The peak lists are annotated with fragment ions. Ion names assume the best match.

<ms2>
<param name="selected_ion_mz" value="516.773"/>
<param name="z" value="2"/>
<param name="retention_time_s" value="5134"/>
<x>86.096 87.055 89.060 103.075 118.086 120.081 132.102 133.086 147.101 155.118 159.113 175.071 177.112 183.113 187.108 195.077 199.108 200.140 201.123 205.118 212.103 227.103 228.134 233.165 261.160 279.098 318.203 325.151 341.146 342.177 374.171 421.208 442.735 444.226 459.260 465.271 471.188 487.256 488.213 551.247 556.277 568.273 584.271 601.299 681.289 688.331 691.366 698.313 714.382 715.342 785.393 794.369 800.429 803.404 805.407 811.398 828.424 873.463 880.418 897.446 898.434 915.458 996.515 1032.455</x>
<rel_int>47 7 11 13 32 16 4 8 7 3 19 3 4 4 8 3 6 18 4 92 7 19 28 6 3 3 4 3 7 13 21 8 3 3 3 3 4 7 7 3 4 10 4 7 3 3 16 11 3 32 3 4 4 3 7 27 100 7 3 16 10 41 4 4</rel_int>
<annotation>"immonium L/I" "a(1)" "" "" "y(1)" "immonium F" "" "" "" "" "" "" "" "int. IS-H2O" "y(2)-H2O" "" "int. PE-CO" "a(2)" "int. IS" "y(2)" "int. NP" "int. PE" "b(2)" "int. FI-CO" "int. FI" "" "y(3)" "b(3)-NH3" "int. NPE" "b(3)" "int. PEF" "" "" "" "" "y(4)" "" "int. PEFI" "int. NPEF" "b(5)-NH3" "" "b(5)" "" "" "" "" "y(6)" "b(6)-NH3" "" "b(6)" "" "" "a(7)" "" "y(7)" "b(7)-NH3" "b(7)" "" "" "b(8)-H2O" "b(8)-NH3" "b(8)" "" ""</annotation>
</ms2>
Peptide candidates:
1. NLNPEFISV [0.99]
Mods: none
Chemical formula: C47H73N11O15
Matched intensity: 81%
Cleavages seen: 6 of 8
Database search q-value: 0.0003
Order not shown by the fragments: N1-L2, P4-E5

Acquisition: The biological material was derived from Homo sapiens. Sample conditions: run type: fraction series; strain: SK-N-MC expressing HLA-A*02:01; material: cells; health: Ewing sarcoma; treatment: untreated; extract: HLA class I peptides (bb7.2 immunoprecipitation); fraction: 5. The spectra come from peptides that were not subjected to protease digestion. Measurements were performed with Orbitrap Fusion as the instrument.